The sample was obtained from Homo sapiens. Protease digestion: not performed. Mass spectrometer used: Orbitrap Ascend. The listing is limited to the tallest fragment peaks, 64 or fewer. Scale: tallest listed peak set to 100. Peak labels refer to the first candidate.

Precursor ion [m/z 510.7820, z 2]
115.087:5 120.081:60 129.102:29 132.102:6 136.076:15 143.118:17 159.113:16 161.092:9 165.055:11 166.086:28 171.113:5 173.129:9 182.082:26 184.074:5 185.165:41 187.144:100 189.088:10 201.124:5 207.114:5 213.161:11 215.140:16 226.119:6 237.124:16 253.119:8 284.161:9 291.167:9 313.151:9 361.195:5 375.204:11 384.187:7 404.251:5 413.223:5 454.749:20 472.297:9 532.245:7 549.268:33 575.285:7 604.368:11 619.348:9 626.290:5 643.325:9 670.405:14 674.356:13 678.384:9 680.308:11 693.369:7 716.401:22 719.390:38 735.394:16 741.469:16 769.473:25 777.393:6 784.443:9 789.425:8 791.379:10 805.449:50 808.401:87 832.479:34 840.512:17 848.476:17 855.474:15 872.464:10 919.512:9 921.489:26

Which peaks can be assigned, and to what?
m/z 166.09: y1 +F
m/z 237.12: y2 +A
m/z 549.27: y5 +PSQ
m/z 680.31: y6 +M
m/z 808.40: y7 +K
m/z 921.49: y8 +L
m/z 213.16: b2 +VL
m/z 472.30: b4 +KM
m/z 784.44: b7 +PSQ
m/z 855.47: b8 +A
m/z 532.25: y5-NH3
m/z 791.38: y7-NH3
m/z 185.17: a2
m/z 313.15: internal-PSQ
m/z 384.19: internal-PSQA
m/z 120.08: imm. F

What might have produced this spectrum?
VLKMPSQAF (firm)

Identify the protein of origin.
Ral GTPase-activating protein subunit alpha-1 (RALGAPA1, Q6GYQ0), residues 593 to 601.

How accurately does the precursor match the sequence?
Since the calculated m/z is 510.7810, the error works out to +2.0 ppm.

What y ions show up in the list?
y1, y2, y5, y6, y7 and y8.

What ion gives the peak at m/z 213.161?
It is b2 at m/z 213.161: the first 2 residues (VL), charge 1+.